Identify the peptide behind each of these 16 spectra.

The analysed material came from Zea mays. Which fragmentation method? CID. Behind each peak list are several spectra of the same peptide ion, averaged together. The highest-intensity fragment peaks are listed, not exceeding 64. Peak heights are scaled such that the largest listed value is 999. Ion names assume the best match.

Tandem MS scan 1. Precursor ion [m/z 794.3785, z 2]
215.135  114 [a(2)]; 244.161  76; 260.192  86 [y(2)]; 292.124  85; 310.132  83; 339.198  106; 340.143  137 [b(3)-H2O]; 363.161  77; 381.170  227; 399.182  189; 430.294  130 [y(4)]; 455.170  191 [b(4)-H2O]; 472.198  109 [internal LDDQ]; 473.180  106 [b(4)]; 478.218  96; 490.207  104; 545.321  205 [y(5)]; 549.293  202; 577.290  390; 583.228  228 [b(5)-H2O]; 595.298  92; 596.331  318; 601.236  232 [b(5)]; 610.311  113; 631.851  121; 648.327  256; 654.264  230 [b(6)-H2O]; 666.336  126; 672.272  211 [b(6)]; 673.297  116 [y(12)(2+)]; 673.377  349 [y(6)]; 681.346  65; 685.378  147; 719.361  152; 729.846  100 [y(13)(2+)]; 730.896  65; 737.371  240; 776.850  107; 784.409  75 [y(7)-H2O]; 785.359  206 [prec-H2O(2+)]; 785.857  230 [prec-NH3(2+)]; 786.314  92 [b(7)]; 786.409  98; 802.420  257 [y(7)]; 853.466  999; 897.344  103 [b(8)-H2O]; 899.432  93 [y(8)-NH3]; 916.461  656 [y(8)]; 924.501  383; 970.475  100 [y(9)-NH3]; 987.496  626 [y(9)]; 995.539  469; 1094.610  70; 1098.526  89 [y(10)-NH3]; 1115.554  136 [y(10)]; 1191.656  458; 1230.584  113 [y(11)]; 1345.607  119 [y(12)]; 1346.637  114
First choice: ELDDQANEQDGLLK
Assignment confidence: 0.99
Next best: -

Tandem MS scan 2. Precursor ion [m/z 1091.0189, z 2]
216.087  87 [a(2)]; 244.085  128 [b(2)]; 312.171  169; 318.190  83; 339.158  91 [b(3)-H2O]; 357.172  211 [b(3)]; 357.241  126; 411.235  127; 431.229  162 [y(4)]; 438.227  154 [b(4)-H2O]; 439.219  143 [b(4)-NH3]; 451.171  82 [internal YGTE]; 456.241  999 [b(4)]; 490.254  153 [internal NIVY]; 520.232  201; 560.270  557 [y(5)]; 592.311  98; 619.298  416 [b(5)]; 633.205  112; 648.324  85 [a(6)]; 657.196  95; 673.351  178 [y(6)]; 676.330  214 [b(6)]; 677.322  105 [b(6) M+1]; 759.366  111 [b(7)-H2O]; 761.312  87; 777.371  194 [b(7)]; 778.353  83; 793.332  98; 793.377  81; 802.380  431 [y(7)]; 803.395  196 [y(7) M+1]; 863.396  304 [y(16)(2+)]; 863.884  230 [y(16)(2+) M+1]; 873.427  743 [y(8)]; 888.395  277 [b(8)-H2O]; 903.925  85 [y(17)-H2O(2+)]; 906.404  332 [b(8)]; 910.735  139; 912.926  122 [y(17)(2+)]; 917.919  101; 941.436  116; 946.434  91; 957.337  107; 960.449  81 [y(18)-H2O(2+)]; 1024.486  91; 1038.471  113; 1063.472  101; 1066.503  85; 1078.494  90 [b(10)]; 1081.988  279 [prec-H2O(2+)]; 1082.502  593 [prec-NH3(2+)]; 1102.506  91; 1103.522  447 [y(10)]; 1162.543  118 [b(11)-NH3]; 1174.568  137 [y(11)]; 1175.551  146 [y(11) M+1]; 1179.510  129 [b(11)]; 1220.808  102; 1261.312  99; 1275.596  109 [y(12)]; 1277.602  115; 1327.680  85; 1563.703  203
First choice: ENIVYGTETATEAEIENAAR
Assignment confidence: 0.99
Next best: -

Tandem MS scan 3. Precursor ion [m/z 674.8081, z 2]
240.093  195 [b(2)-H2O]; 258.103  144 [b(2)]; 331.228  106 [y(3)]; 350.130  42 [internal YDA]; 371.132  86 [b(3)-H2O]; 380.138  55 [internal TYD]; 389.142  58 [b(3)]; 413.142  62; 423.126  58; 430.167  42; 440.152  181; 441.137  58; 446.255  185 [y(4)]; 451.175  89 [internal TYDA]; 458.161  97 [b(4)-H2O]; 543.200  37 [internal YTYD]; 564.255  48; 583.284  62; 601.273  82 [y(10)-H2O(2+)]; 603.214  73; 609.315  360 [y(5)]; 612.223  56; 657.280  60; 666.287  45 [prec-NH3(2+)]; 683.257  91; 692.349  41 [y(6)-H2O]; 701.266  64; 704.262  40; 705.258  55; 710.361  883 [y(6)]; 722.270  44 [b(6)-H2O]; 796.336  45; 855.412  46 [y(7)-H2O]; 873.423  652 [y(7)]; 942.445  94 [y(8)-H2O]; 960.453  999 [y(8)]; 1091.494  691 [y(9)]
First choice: EQMSYTYDALK
Assignment confidence: 0.99
Next best: -

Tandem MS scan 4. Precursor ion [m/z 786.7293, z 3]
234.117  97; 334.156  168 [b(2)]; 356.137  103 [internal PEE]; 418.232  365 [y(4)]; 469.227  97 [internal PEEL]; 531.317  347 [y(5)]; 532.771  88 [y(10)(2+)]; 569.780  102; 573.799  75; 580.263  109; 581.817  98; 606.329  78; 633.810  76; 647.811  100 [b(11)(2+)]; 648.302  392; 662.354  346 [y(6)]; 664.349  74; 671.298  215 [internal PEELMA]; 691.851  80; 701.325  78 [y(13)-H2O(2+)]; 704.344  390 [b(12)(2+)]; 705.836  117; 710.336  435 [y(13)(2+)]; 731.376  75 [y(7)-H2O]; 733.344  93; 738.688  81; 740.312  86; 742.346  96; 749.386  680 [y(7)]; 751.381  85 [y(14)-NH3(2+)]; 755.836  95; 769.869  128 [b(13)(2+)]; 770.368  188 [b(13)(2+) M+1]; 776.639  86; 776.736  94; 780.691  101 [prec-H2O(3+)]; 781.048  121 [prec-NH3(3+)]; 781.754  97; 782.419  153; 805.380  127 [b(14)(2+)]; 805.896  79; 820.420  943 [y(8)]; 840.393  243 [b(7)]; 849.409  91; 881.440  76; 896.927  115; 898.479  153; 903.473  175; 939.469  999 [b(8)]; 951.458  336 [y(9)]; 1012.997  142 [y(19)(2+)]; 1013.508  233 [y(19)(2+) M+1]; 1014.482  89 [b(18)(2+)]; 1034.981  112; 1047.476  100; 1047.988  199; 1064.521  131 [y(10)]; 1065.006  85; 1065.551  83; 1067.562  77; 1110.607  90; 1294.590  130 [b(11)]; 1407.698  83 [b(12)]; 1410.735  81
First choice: FWVVNHGVPEELMASMLSGVR
Assignment confidence: 0.99
Next best: -

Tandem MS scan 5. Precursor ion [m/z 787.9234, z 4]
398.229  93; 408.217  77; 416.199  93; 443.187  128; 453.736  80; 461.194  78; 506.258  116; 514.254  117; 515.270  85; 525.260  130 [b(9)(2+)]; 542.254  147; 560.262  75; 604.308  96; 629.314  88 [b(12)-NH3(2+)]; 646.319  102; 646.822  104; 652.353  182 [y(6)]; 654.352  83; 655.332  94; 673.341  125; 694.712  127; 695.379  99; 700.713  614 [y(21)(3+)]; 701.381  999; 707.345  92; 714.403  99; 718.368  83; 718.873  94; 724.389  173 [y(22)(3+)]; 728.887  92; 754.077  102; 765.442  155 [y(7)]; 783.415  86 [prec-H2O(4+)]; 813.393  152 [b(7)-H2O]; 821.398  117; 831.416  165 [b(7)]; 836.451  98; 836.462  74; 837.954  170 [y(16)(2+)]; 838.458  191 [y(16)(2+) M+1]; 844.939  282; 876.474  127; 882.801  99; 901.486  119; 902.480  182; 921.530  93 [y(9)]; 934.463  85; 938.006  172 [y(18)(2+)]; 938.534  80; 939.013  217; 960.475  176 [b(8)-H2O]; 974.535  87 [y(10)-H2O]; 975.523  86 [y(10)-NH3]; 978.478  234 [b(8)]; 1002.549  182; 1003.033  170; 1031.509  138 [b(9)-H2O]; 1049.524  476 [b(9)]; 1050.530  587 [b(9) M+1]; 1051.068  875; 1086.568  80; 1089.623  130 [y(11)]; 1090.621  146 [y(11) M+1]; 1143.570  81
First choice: EVFKPETFAPGASILFTHSPAGVLTVAFSK
Assignment confidence: 0.90
Next best: -

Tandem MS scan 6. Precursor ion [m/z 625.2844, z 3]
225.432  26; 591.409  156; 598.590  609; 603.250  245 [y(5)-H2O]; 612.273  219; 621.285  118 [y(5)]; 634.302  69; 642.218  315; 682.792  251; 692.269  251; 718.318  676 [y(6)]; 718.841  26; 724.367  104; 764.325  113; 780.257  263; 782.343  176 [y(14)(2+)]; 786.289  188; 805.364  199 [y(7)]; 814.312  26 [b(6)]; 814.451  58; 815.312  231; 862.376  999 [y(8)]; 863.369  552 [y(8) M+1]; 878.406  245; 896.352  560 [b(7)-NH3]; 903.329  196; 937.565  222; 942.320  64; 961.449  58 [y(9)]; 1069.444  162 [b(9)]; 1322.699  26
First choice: FYTNC(+57.02)QVVGSPEETSR
Assignment confidence: 0.90
Next best: -

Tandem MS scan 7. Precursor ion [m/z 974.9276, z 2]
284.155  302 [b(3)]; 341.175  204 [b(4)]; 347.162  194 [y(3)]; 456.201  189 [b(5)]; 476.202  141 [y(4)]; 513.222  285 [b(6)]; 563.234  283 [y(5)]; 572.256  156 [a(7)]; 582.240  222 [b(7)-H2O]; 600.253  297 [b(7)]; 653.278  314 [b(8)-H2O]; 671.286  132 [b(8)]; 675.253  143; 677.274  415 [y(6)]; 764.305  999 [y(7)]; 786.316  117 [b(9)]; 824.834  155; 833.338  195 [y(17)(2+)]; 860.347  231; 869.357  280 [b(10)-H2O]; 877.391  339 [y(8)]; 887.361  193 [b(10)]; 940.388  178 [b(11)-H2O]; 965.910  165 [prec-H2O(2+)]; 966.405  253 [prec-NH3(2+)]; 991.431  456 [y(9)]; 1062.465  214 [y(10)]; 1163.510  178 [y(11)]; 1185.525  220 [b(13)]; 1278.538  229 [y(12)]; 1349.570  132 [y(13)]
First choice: (+42.01)-GLAGDGSADTANLSNSEN(+0.98)GR
Assignment confidence: 0.99
Next best: -

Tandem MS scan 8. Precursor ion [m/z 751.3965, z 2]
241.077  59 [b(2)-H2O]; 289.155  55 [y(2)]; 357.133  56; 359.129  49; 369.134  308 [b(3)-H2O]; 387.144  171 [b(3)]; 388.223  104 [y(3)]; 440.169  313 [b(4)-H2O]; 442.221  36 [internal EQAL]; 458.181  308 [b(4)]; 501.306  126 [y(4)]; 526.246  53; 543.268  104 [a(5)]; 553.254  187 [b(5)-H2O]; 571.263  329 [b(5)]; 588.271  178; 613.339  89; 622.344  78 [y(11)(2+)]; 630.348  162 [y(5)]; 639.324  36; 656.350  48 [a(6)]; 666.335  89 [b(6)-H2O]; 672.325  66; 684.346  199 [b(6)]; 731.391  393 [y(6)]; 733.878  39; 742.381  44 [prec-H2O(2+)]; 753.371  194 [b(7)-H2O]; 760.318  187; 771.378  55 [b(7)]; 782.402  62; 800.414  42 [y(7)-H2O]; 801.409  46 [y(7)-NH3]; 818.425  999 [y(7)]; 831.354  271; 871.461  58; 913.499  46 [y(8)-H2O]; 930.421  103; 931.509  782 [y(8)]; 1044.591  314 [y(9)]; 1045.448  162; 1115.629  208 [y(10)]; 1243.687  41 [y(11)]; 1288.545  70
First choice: EEQALLSTEIVNR
Assignment confidence: 0.99
Next best: -

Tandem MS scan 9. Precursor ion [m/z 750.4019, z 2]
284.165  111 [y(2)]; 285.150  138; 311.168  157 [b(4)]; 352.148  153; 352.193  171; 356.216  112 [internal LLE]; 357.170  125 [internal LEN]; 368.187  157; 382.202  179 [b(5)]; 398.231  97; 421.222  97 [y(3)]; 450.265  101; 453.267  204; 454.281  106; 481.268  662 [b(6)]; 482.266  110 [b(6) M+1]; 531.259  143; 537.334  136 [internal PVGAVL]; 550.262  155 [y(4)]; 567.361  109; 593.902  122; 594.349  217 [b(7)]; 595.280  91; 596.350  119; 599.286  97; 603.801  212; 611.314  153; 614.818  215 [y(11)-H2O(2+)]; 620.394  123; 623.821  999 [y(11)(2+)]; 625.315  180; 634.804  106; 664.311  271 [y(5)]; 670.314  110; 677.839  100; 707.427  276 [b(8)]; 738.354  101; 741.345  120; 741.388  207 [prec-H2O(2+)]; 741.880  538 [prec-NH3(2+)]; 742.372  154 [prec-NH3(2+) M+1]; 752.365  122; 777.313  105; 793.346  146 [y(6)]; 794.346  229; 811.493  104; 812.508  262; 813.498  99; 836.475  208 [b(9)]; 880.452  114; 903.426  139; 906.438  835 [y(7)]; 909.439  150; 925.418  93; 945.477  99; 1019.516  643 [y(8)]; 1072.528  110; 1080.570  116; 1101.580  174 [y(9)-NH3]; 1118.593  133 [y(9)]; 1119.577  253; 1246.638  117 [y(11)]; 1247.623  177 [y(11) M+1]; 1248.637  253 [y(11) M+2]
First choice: GPVGAVLLENEHHK
Assignment confidence: 0.99
Next best: -

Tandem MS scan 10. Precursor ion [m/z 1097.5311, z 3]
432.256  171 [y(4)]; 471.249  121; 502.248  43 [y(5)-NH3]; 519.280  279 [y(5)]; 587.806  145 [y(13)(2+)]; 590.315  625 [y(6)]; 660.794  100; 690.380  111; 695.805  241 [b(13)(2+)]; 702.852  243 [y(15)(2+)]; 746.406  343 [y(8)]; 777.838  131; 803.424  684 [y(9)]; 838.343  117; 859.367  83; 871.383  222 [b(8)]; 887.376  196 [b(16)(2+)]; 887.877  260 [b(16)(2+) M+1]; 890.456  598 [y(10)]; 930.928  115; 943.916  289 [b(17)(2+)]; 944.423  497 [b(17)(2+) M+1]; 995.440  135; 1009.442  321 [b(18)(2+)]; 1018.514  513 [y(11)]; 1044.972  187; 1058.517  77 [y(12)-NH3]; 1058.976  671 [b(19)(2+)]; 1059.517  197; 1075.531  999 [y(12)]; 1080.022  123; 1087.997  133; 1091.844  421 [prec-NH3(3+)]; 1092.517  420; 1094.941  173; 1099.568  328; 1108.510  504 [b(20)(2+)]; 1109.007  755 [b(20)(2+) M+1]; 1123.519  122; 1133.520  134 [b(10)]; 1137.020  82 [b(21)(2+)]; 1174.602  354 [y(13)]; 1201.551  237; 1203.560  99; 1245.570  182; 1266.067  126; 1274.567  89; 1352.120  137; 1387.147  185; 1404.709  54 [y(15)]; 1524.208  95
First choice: FHGETGELYVADAYYGLMVVGQSGGVASSVAR
Assignment confidence: 0.90
Next best: -

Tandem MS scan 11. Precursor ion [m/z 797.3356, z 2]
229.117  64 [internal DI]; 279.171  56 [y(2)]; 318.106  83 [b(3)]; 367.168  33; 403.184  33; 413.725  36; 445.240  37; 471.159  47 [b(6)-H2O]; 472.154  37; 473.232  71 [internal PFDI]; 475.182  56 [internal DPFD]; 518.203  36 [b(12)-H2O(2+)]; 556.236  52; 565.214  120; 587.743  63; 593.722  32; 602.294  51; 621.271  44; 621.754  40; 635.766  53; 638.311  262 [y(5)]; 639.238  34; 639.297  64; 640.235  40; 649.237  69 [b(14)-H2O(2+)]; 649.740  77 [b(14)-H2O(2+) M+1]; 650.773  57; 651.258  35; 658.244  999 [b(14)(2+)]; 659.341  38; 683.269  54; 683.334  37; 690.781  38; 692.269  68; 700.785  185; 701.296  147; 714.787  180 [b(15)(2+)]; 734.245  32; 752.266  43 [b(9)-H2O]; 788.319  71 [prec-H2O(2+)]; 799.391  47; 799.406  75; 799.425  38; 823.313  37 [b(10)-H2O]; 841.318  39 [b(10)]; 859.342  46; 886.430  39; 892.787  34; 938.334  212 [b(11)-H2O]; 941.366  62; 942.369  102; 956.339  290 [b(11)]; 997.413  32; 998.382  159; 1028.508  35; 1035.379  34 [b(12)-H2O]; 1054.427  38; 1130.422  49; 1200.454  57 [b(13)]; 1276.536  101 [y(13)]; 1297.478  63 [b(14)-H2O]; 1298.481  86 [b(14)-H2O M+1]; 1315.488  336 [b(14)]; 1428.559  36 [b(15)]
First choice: EGMGGGGSHADPFDIF
Assignment confidence: 0.90
Next best: -

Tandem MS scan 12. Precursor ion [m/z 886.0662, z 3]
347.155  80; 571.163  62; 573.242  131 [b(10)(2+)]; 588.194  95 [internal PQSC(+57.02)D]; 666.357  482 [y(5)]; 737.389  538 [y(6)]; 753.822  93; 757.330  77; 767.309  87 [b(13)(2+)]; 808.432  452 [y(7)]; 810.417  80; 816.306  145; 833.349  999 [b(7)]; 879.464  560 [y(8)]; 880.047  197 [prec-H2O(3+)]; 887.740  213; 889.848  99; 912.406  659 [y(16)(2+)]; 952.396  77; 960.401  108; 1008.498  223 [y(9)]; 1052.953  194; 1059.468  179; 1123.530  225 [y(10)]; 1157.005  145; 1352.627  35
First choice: GC(+57.02)KPDFQPQSC(+57.02)DLDEAAALMQFK
Assignment confidence: 0.90
Next best: -

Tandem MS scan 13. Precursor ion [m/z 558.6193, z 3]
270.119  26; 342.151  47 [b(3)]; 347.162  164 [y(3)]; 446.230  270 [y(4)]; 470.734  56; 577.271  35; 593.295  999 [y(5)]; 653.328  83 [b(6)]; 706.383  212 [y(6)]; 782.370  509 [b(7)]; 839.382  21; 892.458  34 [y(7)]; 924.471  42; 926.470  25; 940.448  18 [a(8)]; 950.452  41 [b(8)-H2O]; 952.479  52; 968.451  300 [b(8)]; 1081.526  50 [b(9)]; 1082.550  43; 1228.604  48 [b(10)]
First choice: GFHPTLEWIFVGDR
Assignment confidence: 0.99
Next best: -

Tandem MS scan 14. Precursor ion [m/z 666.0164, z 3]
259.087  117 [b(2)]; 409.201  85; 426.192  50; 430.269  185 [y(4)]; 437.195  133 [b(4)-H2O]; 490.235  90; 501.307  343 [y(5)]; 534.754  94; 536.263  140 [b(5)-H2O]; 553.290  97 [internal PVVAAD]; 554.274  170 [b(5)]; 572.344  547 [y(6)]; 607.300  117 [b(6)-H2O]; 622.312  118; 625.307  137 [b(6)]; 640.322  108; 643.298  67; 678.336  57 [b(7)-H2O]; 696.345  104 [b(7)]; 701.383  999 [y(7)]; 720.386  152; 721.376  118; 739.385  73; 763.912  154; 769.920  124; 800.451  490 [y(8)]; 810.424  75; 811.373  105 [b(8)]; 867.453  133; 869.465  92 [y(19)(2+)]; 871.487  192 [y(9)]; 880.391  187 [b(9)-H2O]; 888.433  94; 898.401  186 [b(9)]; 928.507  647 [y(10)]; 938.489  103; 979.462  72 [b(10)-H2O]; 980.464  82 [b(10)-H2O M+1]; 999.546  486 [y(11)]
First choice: EEPVVAADSVAGAVEAAAALR
Assignment confidence: 0.99
Next best: -

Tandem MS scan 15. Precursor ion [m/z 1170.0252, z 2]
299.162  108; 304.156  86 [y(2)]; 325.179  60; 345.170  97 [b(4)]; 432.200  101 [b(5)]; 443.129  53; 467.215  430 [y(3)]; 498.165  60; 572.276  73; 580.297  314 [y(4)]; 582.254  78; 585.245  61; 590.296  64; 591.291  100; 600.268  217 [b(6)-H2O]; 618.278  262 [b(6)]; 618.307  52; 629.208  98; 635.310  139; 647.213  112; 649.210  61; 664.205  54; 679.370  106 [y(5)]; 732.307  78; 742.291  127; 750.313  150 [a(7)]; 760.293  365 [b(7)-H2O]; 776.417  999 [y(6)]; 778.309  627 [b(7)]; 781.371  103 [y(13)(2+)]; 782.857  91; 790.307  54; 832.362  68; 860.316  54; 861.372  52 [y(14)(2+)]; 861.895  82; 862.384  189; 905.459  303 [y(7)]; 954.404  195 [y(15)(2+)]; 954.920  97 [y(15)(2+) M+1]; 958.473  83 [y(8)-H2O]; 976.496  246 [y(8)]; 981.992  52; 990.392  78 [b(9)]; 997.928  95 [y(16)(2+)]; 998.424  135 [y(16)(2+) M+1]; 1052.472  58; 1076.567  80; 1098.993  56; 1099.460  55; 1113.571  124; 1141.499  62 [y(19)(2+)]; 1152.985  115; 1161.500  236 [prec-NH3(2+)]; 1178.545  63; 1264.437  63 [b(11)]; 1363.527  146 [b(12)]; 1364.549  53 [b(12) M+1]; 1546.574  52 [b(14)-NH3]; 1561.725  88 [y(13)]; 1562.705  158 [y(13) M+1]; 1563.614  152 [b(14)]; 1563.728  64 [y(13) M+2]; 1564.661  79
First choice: GSSLSWC(+57.02)PDC(+57.02)NVAEPVIYER
Assignment confidence: 0.99
Next best: -

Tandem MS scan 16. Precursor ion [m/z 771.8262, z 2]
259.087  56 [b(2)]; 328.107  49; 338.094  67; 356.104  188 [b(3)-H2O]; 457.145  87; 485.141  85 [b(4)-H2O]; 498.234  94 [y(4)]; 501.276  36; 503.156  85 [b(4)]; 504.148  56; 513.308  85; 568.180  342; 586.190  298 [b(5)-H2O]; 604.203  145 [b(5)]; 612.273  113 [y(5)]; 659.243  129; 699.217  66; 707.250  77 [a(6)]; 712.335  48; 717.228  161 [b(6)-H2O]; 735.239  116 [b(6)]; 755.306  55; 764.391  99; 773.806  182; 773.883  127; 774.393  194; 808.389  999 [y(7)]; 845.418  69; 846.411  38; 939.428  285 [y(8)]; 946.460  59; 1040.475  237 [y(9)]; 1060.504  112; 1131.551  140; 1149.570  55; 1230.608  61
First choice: EEDETMPVNMYGK
Assignment confidence: 0.99
Next best: -